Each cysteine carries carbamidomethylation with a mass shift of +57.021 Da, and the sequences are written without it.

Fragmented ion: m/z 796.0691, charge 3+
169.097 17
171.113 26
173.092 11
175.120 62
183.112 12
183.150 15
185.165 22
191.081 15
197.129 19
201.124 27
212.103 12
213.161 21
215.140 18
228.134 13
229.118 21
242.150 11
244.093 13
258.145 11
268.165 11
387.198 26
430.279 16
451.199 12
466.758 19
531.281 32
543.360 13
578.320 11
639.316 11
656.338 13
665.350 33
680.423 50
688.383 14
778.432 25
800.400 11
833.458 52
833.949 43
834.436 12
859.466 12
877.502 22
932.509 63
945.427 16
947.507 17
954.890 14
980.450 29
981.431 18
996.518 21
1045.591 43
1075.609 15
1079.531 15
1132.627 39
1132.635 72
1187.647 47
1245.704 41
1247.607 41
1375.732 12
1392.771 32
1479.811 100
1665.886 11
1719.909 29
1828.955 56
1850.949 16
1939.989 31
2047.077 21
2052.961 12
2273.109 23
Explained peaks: 175.120 y1 +R; 430.279 y4 +AAL; 543.360 y5 +I; 680.423 y6 +H; 932.509 y8 +HD; 466.758 y8 2+; 1045.591 y9 +L; 1132.627 y10 +S; 1245.704 y11 +I; 1392.771 y12 +F; 1479.811 y13 +S; 1665.886 y14 +W; 833.458 y14 2+; 1828.955 y15 +Y; 2273.109 y20; 171.113 b2 +LG; 258.145 b3 +S; 778.432 y7-NH3; 688.383 y12-NH3 2+; 1939.989 y16-NH3; 183.112 int(IS-H2O); 201.124 int(IS); 244.093 int(DQ)
Call: LGSGDQYWSFISLHDHIAALR
Assignment confidence: 99%
Modified residues: none
Matched intensity: 48%
Bond coverage: 15 of 20
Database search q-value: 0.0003
Protein match: Epimerase family protein (SRIMR7_30045, A0ABY3Z7W8)
Position in protein: 218-238
Species: Streptomyces rimosus
Neutral mass: 2385.185 Da

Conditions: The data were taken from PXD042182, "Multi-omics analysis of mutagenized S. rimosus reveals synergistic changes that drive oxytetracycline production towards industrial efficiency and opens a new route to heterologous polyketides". organism=Streptomyces rimosus subsp. rimosus. Conditions of this sample: material: cells. Peptides were produced with trypsin as the protease. Mass spectrometer used: Q Exactive HF. Fragment m/z values are singly charged equivalents where a charge could be assigned, and as recorded otherwise.